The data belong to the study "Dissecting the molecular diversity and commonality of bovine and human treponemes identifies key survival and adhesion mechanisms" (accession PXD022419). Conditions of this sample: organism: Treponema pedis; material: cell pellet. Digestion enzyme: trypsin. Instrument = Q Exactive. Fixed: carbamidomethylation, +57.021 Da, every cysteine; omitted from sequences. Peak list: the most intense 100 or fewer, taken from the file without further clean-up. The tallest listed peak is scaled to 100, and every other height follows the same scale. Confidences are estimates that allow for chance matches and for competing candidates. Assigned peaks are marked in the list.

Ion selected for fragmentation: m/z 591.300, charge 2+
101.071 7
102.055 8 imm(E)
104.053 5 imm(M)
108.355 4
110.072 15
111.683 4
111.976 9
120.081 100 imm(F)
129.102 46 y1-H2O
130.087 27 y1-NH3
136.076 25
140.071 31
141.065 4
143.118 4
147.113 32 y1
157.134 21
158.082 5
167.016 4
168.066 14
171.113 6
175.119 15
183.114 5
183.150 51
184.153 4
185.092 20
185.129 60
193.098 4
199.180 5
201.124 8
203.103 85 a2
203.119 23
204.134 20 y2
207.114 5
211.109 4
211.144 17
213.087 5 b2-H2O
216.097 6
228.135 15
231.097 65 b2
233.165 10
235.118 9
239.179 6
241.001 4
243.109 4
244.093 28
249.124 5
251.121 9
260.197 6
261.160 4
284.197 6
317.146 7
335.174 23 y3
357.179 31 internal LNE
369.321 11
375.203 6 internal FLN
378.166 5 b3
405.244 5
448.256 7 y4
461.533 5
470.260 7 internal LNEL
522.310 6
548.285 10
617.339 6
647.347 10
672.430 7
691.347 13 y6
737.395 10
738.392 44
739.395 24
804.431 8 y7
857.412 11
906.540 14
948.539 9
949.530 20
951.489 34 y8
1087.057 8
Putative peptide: TEFLNELMGK [confident]
Chemical formula: C52H84N12O17S; Monoisotopic mass: 1180.5798 Da; Cleavages seen: 7 of 9; Precursor neutral mass: 1180.585 Da